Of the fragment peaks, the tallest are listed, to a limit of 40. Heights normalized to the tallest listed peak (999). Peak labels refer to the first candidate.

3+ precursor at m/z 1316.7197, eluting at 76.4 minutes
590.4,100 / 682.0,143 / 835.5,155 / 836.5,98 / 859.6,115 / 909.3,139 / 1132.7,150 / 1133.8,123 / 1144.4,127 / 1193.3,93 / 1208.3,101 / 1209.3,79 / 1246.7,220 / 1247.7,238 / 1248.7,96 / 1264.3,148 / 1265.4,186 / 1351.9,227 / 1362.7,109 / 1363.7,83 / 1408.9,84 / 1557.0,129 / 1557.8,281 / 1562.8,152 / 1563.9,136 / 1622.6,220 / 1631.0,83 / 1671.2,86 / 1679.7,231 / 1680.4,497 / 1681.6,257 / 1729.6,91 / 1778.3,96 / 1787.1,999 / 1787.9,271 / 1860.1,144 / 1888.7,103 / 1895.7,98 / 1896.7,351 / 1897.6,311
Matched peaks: 590.4 is y3 +VDK(tmt), 1362.7 is y8, 682.0 is y8^2+, 1562.8 is y10 +AE, 1351.9 is y20^2+, 1408.9 is y21^2+ +N, 1631.0 is y25^2+, 1681.6 is y26^2+ +T, 835.5 is b3 +(tmt)-K(tmt)TF, 1132.7 is b6 +PTV, 1246.7 is b7 +N, 859.6 is b12^2+, 909.3 is b13^2+ +V, 1144.4 is b16^2+ +IC(nem)Q(deam), 1622.6 is b23^2+, 1680.4 is b24^2+ +D, 1729.6 is b25^2+ +V, 1787.1 is b26^2+ +D, 836.5 is b3 13C, 1133.8 is b6 13C, 1363.7 is y8 13C, 1563.9 is y10 13C
Possible sequences:
1) (tmt)-K(tmt)TFPTVNPSTGEVIC(nem)Q(deam)VAEGNK(tmt)EDVDK(tmt) (confidence 0.40)
2) (tmt)-K(tmt)TFPTVNPSTGEVIC(nem)QVAEGN(deam)K(tmt)EDVDK(tmt) (confidence 0.35)
Positional isomers that this scan does not fully resolve.
Measured neutral mass: 3947.137 Da

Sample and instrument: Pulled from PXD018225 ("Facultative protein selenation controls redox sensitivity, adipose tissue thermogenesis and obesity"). Sample species: Mus musculus. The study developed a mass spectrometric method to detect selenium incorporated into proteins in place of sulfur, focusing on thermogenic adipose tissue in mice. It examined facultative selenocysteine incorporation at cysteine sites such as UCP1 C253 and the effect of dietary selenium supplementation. Protease: trypsin. The mass spectrometer used was LTQ Orbitrap Velos, with CID as the fragmentation method. The fragment scans are low resolution (about ±0.5 m/z).